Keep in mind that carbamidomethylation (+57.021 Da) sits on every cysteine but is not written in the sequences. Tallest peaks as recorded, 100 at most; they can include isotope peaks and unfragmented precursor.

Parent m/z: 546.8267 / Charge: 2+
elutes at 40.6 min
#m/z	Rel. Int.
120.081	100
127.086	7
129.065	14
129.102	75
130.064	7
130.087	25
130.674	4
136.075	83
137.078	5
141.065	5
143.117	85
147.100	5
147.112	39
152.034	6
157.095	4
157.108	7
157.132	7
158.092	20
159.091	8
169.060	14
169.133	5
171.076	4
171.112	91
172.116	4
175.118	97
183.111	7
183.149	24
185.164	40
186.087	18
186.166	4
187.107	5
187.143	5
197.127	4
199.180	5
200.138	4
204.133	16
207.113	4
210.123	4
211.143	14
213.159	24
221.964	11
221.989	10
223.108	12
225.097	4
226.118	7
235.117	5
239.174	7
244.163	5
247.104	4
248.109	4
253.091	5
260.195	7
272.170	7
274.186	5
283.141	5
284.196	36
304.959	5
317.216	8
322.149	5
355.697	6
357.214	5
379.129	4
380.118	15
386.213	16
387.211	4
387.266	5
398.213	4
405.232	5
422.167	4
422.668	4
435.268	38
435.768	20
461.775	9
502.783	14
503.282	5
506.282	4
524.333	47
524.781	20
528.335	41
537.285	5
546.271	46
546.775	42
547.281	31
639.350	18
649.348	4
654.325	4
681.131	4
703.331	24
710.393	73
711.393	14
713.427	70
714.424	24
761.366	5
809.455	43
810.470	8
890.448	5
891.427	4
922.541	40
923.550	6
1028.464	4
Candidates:
1) AVLVADHLVR | 0.99
Elemental formula: C49H85N15O13 | Calculated monoisotopic mass: 1091.6451 Da | Precursor mass error: -5.7 ppm | Taxon: Mus musculus | Residues the ladder does not order: A1-V2
Marked peaks:
a2	143.117
y1-H2O	157.108
y1-NH3	158.092
b2	171.112
b2 M+1	172.116
y1	175.118
y2	274.186
b3	284.196
y6^2	355.697
y3	387.266
y7^2	405.232
y8^2	461.775
y4	524.333
y5	639.350
y6	710.393
y6 M+1	711.393
y7	809.455
y8	922.541
y8 M+1	923.550

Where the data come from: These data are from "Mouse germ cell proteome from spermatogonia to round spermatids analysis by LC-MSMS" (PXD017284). The sample was obtained from Mus musculus. Experimental condition: material: male germ cells; fraction: fraction 3. Proteolytic enzyme: trypsin. How were the spectra acquired? On Q Exactive HF, using HCD.